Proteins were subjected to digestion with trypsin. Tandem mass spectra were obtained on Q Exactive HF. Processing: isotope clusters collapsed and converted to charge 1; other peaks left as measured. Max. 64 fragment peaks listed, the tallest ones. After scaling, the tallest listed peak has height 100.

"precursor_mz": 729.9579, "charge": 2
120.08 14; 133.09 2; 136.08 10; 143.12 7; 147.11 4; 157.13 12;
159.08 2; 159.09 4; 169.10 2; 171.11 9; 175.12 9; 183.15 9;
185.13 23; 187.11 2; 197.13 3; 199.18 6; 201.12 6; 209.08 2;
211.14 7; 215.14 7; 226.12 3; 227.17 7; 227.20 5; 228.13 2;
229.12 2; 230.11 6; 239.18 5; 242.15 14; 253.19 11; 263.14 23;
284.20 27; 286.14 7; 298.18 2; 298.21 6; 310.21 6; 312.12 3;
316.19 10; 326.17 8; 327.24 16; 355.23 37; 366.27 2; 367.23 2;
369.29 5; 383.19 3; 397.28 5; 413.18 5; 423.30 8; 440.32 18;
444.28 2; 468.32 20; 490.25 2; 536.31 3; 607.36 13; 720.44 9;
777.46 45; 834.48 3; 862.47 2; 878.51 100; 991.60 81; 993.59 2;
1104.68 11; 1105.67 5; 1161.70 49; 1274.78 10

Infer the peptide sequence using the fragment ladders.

The precursor at m/z 729.9579, charge 2+, has a neutral mass of 1457.901 Da.

Reading from the C-terminal end, the y series starts at water plus a proton (19.018):
y1 175.12: +156.10 = R
y 536.31: +361.19 = an unresolved gap
y 607.36: +71.05 = A
y 720.44: +113.08 = L/I
y 777.46: +57.02 = G
y 878.51: +101.05 = T
y 991.60: +113.09 = L/I
y 1104.68: +113.08 = L/I
y 1161.70: +57.02 = G
y 1274.78: +113.08 = L/I
Step from the final y ion to the whole peptide (MH+): 184.13 = a gap (could be A + L/I, in either order)

In the b series, reading runs from the N-terminus and begins at a proton (1.007):
b2 185.13: +184.12 = a gap (could be A + L/I, in either order)
b3 298.21: +113.08 = L/I
b4 355.23: +57.02 = G
b5 468.32: +113.09 = L/I

That gives {184.12}LGLLTGLA{361.19}R; these steps do not settle the rest. Any L could be I.

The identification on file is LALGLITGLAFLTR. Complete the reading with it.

LA weighs 184.121, for the gap of 184.12.
FLT weighs 361.200, for the gap of 361.19.
Its calculated mass is 1457.897 Da, and the precursor gives 1457.901.

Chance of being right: 0.99
What each peak is: {"120.08": "immonium F", "143.12": "internal-LG-CO", "157.13": "a2+", "159.08": "internal-TG", "171.11": "internal-LG", "175.12": "y1+", "185.13": "b2+", "197.13": "internal-IT-H2O", "199.18": "internal-LI-CO", "215.14": "internal-IT", "227.17": "internal-LI", "242.15": "internal-ALG", "284.20": "internal-LGL", "298.21": "b3+", "327.24": "a4+", "355.23": "b4+", "397.28": "internal-LGLI", "440.32": "a5+", "468.32": "b5+", "536.31": "y4+", "607.36": "y5+", "720.44": "y6+", "777.46": "y7+", "878.51": "y8+", "991.60": "y9+", "1104.68": "y10+", "1161.70": "y11+", "1274.78": "y12+"}